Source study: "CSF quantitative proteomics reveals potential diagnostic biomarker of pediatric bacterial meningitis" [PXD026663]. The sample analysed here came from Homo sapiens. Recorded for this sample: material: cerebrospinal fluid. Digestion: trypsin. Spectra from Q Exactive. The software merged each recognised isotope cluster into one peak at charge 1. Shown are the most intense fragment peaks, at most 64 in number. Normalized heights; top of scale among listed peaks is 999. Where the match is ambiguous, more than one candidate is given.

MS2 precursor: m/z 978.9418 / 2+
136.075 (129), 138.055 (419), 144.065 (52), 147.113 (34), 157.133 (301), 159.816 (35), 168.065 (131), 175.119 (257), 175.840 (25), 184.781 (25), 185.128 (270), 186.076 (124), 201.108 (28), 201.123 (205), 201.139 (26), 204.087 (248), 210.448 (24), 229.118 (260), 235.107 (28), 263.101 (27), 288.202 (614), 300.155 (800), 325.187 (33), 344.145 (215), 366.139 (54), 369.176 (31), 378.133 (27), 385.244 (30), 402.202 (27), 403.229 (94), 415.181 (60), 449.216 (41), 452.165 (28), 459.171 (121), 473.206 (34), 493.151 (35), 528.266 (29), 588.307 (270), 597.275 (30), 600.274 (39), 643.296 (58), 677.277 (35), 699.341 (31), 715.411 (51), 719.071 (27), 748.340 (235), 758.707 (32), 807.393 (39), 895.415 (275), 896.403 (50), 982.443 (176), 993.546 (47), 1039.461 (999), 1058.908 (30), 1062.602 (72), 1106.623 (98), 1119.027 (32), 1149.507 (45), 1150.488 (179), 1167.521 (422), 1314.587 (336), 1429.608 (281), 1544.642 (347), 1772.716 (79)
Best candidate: ALDLDDFQGSFC[Carbamidomethyl]GQDLR
How sure: 99%
PTMs: carbamidomethylation on C12; Calculated mass: 1955.8683 Da; Precursor error: +0.4 ppm; Organism: Homo sapiens; Observed mass: 1955.869 Da; Specificity: one end was not made by the enzyme; Residues the ladder does not order: A1-L2, G13-Q14
Labelled peaks:
- y9, 1039.461
- b3, 300.155
- y2, 288.202
- y10, 1167.521
- y13, 1544.642
- y11, 1314.587
- a2, 157.133
- y12, 1429.608
- y7, 895.415
- b2, 185.128
- y5, 588.307
- int. LD, 229.118
- y1, 175.119
- y6, 748.340
- int. DLD, 344.145
- int. LD-CO, 201.123
- y10-NH3, 1150.488
- y8, 982.443
- int. DLDD, 459.171
- y3, 403.229
- b6, 643.296
- y10-H2O, 1149.507
- b5, 528.266
- int. SF, 235.107
- int. DF, 263.101